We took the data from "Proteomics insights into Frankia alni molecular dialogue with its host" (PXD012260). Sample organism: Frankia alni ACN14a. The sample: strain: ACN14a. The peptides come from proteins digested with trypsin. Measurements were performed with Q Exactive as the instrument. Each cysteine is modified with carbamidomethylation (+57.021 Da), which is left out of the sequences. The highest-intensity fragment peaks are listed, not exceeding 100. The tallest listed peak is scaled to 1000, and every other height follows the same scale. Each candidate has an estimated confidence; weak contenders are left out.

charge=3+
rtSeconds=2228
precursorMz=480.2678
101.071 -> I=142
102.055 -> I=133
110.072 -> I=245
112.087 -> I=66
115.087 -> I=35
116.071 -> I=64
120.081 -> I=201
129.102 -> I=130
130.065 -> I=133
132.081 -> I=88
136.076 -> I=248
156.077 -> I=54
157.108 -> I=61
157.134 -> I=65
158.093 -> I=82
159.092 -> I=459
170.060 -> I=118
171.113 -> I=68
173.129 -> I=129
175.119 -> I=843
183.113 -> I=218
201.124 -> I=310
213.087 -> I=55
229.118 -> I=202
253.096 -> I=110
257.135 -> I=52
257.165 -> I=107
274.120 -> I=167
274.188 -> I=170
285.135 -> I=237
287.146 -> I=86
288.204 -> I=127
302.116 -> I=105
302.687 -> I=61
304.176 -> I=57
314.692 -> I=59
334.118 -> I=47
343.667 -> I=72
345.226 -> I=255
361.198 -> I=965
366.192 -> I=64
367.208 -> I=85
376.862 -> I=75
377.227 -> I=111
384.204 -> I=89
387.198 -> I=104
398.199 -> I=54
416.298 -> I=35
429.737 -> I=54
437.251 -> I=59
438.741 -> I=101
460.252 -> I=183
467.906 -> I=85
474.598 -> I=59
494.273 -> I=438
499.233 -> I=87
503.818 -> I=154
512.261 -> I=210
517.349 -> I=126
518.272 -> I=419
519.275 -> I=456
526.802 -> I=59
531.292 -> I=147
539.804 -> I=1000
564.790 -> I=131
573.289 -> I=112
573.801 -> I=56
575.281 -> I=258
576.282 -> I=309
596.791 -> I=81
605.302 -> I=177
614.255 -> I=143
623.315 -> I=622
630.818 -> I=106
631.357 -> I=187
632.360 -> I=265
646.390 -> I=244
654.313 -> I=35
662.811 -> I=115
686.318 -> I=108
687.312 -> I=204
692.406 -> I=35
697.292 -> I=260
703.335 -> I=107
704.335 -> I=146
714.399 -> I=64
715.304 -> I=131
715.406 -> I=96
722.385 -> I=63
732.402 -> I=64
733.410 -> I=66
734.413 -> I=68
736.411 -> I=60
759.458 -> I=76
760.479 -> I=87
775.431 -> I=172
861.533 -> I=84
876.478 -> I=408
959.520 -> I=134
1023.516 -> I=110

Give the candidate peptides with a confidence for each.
{"RTEPLRLPDWR": "secure, 98%"}

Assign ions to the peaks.
102.055 is imm E; 112.087 is imm R-NH3; 157.108 is y1-H2O; 158.093 is y1-NH3; 159.092 is imm W; 175.119 is y1; 287.146 is y4++; 361.198 is y2; 377.227 is b6++; 387.198 is b3; 474.598 is p-NH3+++; 526.802 is y8++; 531.292 is b9-NH3++; 539.804 is b9++; 573.289 is y4; 692.406 is int. PLRLPD; 736.411 is b6-NH3
Probable co-eluting peptide: FRVDLTQDDAVR (3+, m/z 478.92): 274.188 is y2; 304.176 is b2; 345.226 is y3; 460.252 is y4; 518.272 is b4; 575.281 is y5; 631.357 is b5; 703.335 is y6; 732.402 is b6